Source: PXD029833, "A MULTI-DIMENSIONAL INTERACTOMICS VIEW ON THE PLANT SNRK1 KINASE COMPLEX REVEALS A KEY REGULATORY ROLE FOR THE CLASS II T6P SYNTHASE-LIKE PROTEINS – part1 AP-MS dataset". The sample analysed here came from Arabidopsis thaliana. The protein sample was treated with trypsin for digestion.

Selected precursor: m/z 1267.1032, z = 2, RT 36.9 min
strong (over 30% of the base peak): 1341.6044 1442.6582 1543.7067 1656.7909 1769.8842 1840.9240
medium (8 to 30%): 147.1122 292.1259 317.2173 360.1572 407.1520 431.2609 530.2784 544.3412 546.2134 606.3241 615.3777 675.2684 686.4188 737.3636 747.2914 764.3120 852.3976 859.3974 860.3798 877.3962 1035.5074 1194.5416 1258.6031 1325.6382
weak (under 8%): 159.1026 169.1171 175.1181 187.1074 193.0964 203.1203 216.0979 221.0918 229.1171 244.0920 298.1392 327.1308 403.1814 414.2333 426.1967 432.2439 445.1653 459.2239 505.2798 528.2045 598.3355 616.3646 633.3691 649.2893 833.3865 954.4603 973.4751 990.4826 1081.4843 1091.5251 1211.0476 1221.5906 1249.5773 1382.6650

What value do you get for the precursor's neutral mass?
Evaluating 2 × (m/z − 1.00728) gives 2532.192 Da.

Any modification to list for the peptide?
The answer is no.

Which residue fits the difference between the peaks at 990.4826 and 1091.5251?
They sit 101.0425 apart, and that matches threonine (T) (residue mass 101.0477).

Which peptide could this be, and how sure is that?
DSQNTFALLTTFNEVDMTNLMK
Match confidence: 99%
Not ruled out: nothing close

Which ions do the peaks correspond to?
1543.7067 y13, 1656.7909 y14, 1840.9240 y16, 1442.6582 y12, 1769.8842 y15, 1341.6044 y11, 1194.5416 y10, 877.3962 b8, 737.3636 y6, 860.3798 b8-NH3, 675.2684 b6-H2O, 147.1122 y1, 546.2134 b5, 747.2914 b7-NH3, 852.3976 y7, 764.3120 b7, 859.3974 b8-H2O, 606.3241 y5, 528.2045 b5-H2O, 216.0979 int SQ, 505.2798 y4, 244.0920 int NE, 990.4826 b9, 229.1171 int EV, 1091.5251 b10, 445.1653 b4

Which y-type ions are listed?
y1, y4, y5, y6, y7, y10, y11, y12, y13, y14, y15 and y16.

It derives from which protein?
Dihydrolipoyllysine-residue succinyltransferase component of 2-oxoglutarate dehydrogenase complex 1, mitochondrial (At5g55070, Q9FLQ4), residues 253 to 274 (other genes whose proteins hold it: 6).

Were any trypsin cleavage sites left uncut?
No missed cleavages.

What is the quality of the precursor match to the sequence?
m/z calculated: 1267.1011. Resulting error: +1.7 ppm.